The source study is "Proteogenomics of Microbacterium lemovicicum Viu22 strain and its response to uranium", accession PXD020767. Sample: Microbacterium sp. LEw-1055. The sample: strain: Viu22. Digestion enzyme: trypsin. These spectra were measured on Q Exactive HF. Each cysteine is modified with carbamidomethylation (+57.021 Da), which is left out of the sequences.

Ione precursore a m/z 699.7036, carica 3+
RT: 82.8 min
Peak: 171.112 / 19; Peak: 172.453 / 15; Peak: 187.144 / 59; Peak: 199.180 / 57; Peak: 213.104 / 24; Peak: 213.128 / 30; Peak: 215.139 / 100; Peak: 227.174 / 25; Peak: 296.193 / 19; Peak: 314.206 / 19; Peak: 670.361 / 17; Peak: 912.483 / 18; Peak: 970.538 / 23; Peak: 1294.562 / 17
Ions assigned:
ion	m/z
a2+	199.180
b2+	227.174
b3-H2O+	296.193
b3+	314.206
y6+	670.361
y8+	912.483
Peptide matches:
1. LLSASNAGDGSLVELTLHSGR	tentative, 60%
2. something else	tentative, 40%
Observed mass: 2096.089 Da